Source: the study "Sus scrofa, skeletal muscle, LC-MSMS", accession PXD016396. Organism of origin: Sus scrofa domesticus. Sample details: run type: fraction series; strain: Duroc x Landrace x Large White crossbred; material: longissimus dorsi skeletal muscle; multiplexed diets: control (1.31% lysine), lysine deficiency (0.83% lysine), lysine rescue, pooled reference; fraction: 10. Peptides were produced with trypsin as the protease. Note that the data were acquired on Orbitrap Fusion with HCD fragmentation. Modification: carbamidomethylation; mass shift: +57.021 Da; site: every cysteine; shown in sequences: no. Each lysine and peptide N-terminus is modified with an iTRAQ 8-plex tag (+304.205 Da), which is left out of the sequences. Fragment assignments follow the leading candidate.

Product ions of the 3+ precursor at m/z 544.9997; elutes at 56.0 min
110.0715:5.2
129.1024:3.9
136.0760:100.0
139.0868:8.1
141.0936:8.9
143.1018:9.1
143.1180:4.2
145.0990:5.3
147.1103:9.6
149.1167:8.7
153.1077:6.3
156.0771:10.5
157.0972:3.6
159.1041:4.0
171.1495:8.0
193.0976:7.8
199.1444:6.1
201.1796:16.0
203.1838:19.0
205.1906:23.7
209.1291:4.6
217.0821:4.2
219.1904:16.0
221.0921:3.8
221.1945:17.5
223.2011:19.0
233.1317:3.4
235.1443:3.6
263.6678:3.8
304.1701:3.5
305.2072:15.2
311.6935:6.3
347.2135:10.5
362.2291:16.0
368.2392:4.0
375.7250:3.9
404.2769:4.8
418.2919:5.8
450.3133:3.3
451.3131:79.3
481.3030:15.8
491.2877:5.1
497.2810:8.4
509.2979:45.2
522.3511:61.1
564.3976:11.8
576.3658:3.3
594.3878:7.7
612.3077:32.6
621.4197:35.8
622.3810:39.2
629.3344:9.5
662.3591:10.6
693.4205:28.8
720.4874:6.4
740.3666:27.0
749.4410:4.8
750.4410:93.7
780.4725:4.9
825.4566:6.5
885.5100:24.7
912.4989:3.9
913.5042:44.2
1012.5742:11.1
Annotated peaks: 136.0760 (imm(Y)), 171.1495 (internal VV-CO), 193.0976 (internal GY-CO), 199.1444 (internal VV), 221.0921 (internal GY), 362.2291 (b1), 451.3131 (y1), 481.3030 (a2), 491.2877 (b2-H2O), 509.2979 (b2), 522.3511 (y2), 594.3878 (a3), 621.4197 (y3), 622.3810 (b3), 693.4205 (b4), 720.4874 (y4), 750.4410 (b5), 885.5100 (a6), 913.5042 (b6), 1012.5742 (b7)
Candidate: GFLAGYVVAK
Est. probability: 99%
Modified residues: only the fixed ones; Molecular formula: C64[13C]14H125N17[15N]2O18; Calculated mass: 1631.9860 Da; Precursor error: -5.4 ppm; Matched intensity: 62%; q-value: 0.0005; Precursor neutral mass: 1631.977 Da; Order taken from the database: none